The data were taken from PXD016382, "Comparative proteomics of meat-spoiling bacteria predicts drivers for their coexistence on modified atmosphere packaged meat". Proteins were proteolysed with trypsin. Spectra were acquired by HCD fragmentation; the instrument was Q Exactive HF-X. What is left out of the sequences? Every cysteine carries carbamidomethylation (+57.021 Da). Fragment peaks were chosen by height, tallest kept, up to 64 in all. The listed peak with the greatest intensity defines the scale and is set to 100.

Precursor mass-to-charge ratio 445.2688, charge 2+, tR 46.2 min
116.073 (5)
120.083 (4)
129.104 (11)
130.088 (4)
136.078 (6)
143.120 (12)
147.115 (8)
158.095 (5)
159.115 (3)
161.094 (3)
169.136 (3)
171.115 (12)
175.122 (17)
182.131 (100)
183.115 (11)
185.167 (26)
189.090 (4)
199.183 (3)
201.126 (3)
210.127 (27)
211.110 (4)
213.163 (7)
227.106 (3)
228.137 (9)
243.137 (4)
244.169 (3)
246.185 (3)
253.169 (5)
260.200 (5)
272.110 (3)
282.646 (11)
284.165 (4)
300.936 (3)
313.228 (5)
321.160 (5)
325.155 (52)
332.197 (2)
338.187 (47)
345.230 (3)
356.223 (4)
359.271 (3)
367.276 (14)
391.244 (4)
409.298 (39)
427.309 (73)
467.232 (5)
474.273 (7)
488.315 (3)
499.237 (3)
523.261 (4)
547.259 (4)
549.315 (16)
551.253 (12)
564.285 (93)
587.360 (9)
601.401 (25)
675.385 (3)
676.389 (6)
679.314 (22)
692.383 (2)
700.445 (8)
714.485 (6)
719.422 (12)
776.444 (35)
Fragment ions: y1 at 147.115, y2 at 260.200, y3 at 391.244, y5 at 549.315, y7 at 719.422, y8 at 776.444, b2 at 171.115, b3 at 228.137, y1-H2O at 129.104, y1-NH3 at 130.088, b3-H2O at 210.127, a2 at 143.120
Putative peptide: LGGIGTMLK
Confidence: 0.99
Modifications: none
Elemental formula: C39H72N10O11S
Theoretical neutral mass: 888.5103 Da
Neutral mass: 888.523 Da
Termini: one end was not made by the enzyme